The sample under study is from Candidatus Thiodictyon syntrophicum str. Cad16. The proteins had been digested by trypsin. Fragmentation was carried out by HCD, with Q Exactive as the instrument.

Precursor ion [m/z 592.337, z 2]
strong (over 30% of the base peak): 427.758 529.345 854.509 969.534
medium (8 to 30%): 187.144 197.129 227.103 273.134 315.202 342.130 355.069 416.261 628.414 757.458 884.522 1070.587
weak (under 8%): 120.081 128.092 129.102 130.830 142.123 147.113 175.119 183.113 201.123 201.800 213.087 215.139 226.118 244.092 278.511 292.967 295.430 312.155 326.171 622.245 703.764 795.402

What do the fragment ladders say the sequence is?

In neutral form, the 2+ precursor at m/z 592.337 has a mass of 1182.659 Da.

y ladder (C-terminus first), start = water + proton (19.018):
y1 175.119: +156.101 = R
y(n) 416.261: +241.142 = perhaps L/I + Q (order unknown)
y(n) 529.345: +113.084 = L/I
y(n) 628.414: +99.069 = V
y(n) 757.458: +129.044 = E
y(n) 854.509: +97.051 = P
y(n) 969.534: +115.025 = D
y(n) 1070.587: +101.053 = T
Taking the last y ion from MH+ leaves 113.08 = L/I

These singly charged ions give only part of the sequence: LTDPEVL<241.142>R. I and L are not distinguished.

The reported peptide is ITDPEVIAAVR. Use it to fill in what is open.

AAV weighs 241.143, for the gap of 241.142.
Its calculated mass is 1182.661 Da, and the precursor gives 1182.659.

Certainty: firm, 99%
Ion assignments: y8 at 854.509; y9 at 969.534; y5 at 529.345; y8 2+ at 427.758; a2 at 187.144; y10 at 1070.587; y7 at 757.458; y6 at 628.414; y4 at 416.261; int DPE at 342.130; b2-H2O at 197.129; int PE at 227.103; b2 at 215.139; b3-H2O at 312.155; int PEV at 326.171; y1 at 175.119; int DP at 213.087